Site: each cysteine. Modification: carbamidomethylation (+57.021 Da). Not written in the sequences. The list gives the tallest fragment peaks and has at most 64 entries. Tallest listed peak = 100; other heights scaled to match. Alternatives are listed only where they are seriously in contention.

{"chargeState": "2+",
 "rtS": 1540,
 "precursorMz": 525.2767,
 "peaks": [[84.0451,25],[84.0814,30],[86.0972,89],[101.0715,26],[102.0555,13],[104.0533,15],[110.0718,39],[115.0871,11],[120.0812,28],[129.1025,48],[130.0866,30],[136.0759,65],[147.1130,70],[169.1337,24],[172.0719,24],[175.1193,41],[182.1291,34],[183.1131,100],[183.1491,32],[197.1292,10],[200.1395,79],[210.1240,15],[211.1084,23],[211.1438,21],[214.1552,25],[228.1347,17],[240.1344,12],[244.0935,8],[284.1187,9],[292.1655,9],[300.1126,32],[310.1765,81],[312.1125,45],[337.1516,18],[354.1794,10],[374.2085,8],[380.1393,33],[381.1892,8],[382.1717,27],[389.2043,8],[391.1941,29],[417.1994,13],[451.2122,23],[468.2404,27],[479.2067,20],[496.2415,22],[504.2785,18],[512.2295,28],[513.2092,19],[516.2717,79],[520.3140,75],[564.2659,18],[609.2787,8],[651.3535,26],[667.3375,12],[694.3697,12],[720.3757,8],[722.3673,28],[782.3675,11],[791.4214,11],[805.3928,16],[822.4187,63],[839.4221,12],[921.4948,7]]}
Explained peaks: y1 +K at 147.1130, y2 +Y at 310.1765, y4 +PI at 520.3140, y5 +M at 651.3535, y7 +GN at 822.4187, y8 +V at 921.4948, b2 +QV at 228.1347, y1-H2O at 129.1025, y1-NH3 at 130.0866, y2-H2O at 292.1655, y7-NH3 at 805.3928, b2-H2O at 210.1240, b2-NH3 at 211.1084, b4-H2O at 381.1892, b4-NH3 at 382.1717, b5-H2O at 512.2295, b5-NH3 at 513.2092, b6-H2O at 609.2787, b7-H2O at 722.3673, a1 at 101.0715, a2 at 200.1395, precursor-H2O++ at 516.2717, int(GN) at 172.0719, int(PI-CO) at 183.1491, int(PI) at 211.1438, int(PIY) at 374.2085, imm(Q-NH3) at 84.0451, imm(K-NH3) at 84.0814, imm(L/I) at 86.0972, imm(M) at 104.0533, imm(Y) at 136.0759
Sequence: QVGNMPIYK
Confidence: 99%
Mods: none
Chemical formula: C47H76N12O13S
Bond coverage: 6 of 8
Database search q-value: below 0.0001
Protein: Photorhabdus luminescens subsp. laumondii TTO1 complete genome segment 2/17 (plu0365, Q7N9H1)
Residues: 285-293
Observed mass: 1048.539 Da
Residues the ladder does not order: G3-N4, P6-I7

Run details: This sample is of Photorhabdus laumondii origin. For digestion, trypsin was used. Instrument of acquisition: Q Exactive.